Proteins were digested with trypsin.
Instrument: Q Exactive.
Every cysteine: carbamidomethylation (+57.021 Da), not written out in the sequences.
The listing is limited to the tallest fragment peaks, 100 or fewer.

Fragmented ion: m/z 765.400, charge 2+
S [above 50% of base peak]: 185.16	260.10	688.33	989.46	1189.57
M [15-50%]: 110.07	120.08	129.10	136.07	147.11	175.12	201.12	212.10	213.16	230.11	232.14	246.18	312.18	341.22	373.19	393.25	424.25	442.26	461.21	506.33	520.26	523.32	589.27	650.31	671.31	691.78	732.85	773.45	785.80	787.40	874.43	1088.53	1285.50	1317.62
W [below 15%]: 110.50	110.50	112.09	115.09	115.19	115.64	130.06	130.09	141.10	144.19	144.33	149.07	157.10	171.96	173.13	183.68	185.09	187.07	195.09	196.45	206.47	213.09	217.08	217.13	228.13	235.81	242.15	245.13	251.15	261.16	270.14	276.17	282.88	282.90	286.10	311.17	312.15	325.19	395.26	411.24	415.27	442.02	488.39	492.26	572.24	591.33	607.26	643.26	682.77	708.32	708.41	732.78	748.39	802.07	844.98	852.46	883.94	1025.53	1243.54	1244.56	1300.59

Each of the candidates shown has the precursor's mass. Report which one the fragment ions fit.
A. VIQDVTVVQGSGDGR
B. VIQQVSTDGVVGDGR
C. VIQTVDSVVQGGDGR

Result: C, VIQTVDSVVQGGDGR.

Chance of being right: 99%
Identified fragments: 112.09 imm(R-NH3) | 173.13 int(TV-CO) | 175.12 y1 | 185.16 a2 | 201.12 int(TV) | 212.10 int(QT-H2O) | 213.16 b2 | 228.13 int(VQ) | 230.11 int(QT) | 232.14 y2 | 242.15 int(IQ) | 341.22 b3 | 424.25 b4-H2O | 442.26 b4 | 461.21 y5 | 523.32 b5-H2O | 572.24 y6-NH3 | 589.27 y6 | 650.31 y13-H2O 2+ | 671.31 y7-NH3 | 688.33 y7 | 787.40 y8 | 874.43 y9 | 989.46 y10 | 1088.53 y11 | 1189.57 y12 | 1300.59 y13-NH3 | 1317.62 y13